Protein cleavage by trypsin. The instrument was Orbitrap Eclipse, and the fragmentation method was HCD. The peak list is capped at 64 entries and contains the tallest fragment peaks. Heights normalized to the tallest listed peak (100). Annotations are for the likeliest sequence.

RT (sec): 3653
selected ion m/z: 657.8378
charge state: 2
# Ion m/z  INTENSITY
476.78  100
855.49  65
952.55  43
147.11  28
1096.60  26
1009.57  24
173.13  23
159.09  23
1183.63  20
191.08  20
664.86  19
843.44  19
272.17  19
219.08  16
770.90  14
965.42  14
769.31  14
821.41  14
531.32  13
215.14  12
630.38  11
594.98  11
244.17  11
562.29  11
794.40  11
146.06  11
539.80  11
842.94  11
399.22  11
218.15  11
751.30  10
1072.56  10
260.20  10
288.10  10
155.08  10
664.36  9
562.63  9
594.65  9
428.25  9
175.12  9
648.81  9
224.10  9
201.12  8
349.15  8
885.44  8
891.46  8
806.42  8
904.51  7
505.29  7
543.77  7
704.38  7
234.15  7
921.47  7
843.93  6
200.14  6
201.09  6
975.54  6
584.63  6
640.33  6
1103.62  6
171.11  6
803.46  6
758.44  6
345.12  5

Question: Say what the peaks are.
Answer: {"y9^2+": 476.78, "y8": 855.49, "y9": 952.55, "y1": 147.11, "y11": 1096.60, "y10": 1009.57, "y12": 1183.63, "a2": 191.08, "b2": 219.08, "y6": 630.38, "y11-H2O^2+": 539.80, "y2": 218.15, "b3-H2O": 288.10, "internal GP": 155.08, "y8^2+": 428.25, "y2-NH3": 201.12, "y10^2+": 505.29, "y2-H2O": 200.14, "internal AE": 201.09, "internal VA": 171.11, "y7": 758.44, "b4-H2O": 345.12}

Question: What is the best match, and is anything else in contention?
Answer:
1) MSSGPPQVAELAK (99%)

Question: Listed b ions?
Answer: b2.

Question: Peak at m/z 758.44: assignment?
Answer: The identity of the m/z 758.44 peak is y7: the last 7 residues (QVAELAK), charge 1+.